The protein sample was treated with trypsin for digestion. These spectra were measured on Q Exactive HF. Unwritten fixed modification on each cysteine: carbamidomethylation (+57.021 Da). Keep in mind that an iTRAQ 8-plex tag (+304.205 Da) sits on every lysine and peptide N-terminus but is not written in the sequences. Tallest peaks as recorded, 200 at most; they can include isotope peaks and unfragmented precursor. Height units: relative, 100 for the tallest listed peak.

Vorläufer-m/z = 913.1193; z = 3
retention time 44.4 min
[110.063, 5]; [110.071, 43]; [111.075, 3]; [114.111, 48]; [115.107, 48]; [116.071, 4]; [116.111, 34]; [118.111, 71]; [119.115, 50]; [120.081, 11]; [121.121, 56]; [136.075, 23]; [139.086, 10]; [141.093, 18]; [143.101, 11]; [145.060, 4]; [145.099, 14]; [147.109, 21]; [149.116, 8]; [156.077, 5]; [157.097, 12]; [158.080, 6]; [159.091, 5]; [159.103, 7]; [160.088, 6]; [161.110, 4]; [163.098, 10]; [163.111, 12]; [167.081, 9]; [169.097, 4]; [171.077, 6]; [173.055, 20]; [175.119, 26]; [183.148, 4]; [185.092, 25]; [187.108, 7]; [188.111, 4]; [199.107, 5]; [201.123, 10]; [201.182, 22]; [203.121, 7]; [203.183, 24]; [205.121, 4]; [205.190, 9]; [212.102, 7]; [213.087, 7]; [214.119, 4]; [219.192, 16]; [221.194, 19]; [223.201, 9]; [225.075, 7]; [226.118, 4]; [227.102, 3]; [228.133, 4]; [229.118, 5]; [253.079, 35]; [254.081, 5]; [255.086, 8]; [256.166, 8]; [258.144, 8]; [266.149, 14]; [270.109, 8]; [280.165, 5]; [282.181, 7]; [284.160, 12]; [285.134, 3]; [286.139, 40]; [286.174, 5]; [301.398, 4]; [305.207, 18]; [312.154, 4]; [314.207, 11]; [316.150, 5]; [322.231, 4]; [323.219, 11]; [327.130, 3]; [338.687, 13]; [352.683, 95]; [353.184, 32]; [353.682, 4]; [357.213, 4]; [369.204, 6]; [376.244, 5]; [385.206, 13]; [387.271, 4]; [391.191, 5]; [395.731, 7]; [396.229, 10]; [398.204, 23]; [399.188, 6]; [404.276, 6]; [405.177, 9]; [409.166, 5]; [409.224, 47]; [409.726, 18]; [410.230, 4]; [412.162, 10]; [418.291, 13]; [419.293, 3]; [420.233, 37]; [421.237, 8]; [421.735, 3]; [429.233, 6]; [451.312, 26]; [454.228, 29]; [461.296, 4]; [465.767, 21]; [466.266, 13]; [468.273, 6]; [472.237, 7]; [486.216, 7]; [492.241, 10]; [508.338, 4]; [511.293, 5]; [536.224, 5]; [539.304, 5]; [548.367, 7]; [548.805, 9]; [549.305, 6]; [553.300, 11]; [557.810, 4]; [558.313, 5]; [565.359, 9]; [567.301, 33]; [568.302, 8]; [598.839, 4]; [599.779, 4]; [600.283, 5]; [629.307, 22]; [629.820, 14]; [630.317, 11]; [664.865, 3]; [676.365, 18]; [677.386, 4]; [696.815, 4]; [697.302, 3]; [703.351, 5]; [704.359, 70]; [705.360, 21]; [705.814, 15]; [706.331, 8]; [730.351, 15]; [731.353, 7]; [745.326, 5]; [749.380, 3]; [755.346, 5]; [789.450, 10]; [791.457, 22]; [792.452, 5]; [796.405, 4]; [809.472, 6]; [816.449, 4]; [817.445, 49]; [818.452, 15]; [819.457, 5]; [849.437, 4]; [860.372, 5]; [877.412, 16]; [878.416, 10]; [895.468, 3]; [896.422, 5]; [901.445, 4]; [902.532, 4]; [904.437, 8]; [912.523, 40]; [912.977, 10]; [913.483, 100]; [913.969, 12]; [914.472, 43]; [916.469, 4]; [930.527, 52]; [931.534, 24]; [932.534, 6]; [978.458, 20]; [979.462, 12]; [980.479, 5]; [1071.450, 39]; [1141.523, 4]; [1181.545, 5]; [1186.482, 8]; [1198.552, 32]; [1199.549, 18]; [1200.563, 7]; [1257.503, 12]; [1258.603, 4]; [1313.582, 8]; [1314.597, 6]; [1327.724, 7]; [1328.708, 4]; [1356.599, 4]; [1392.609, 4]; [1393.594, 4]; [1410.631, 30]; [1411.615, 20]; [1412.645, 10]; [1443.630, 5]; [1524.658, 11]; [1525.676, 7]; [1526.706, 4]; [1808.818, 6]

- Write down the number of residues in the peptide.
  Peptide length = 21 residues.

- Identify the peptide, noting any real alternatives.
  DFHILPSVNPDGYTFTHTSER, probability 99%

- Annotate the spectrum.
  y1 at 175.119, y3 at 391.191, y4 at 492.241, y5 at 629.307, y6 at 730.351, y7 at 877.412, y8 at 978.458, y9 at 1141.523, y10 at 1198.552, y10²⁺ at 599.779, y11 at 1313.582, y12 at 1410.631, y12²⁺ at 705.814, y13 at 1524.658, b1 at 420.233, b2 at 567.301, b3 at 704.359, b3²⁺ at 352.683, b4 at 817.445, b4²⁺ at 409.224, b5 at 930.527, b5²⁺ at 465.767, b7²⁺ at 557.810, b9 at 1327.724, y7-NH3 at 860.372, y12-H2O at 1392.609, y12-NH3 at 1393.594, y12-H2O²⁺ at 696.815, y12-NH3²⁺ at 697.302, b7-H2O²⁺ at 548.805, a2 at 539.304, a3 at 676.365, a4 at 789.450, a5 at 902.532, internal DG-CO at 145.060, internal PS-CO at 157.097, internal PS-H2O at 167.081, internal SV-H2O at 169.097, internal DG at 173.055, internal PS at 185.092, internal SV at 187.108, internal NP at 212.102, internal PD at 213.087, internal VN at 214.119, internal PSV-H2O at 266.149, internal PDG at 270.109, internal PSV at 284.160, internal FH at 285.134, internal NPD at 327.130, internal PSVN at 398.204, immonium H at 110.071, immonium Y at 136.075, tag reporter at 114.111, tag reporter at 115.107, tag reporter at 116.111, tag reporter at 118.111, tag reporter at 119.115, tag reporter at 121.121, immonium H isotope at 111.075, b3²⁺ isotope at 353.184, b3²⁺ 2nd isotope at 353.682, b4²⁺ isotope at 409.726, b4²⁺ 2nd isotope at 410.230, b1 isotope at 421.237, b5²⁺ isotope at 466.266, b7-H2O²⁺ isotope at 549.305, b7²⁺ isotope at 558.313, b2 isotope at 568.302, y10²⁺ isotope at 600.283, b3 isotope at 705.360, y6 isotope at 731.353, b4 isotope at 818.452, b4 2nd isotope at 819.457, y7 isotope at 878.416, b5 isotope at 931.534, b5 2nd isotope at 932.534, y8 isotope at 979.462, y10 isotope at 1199.549

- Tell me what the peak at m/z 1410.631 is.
  m/z 1410.631 is assigned as y12, that is, the last 12 residues (PDGYTFTHTSER), charge 1+.

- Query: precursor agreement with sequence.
  The computed m/z is 913.1223; the error is therefore -3.3 ppm.

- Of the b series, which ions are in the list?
  b1, b2, b3, b4, b5, b7 and b9.